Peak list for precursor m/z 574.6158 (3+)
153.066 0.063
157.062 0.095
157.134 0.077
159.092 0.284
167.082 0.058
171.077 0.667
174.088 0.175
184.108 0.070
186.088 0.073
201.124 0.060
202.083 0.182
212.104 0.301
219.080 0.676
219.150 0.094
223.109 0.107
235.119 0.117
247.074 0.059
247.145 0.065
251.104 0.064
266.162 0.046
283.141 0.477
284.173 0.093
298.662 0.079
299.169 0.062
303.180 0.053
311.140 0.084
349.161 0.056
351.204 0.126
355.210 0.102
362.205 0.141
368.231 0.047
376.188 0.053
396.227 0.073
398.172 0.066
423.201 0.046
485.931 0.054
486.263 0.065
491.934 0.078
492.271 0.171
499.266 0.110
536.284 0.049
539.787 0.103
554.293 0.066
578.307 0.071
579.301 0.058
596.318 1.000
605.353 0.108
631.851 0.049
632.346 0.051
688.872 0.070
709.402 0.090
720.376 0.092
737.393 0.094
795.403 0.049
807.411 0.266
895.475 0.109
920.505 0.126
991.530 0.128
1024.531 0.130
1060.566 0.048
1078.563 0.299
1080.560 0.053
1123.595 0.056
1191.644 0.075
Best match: NSSYFVEWIPHNTK [0.99]
Modified residues: none
Calculated mass: 1720.8209 Da
Error: +2.7 ppm
Matched intensity: 32%
Bonds covered: 8 of 13
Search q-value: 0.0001
Neutral mass: 1720.826 Da
Stretches of unproven order: N1-S2, S3-F5, N12-K14
Peak annotations: 362.205 y3; 499.266 y4; 596.318 y5; 298.662 y5++; 709.402 y6; 355.210 y6++; 895.475 y7; 1024.531 y8; 1123.595 y9; 202.083 b2; 578.307 y5-H2O; 795.403 y13-H2O++; 174.088 a2; 349.161 internal PHN; 376.188 internal FVE; 398.172 internal SYF; 159.092 imm W

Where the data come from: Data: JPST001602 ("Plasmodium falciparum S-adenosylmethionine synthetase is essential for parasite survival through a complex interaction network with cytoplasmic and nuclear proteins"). Conditions of this sample: organism: Plasmodium falciparum; strain: NF54; extract: streptavidin pull-down of biotinylated proteins; method: nanoLC-MS/MS Orbitrap Exploris 480 DDA positive mode. The digest was prepared with trypsin. The data were collected using HCD fragmentation.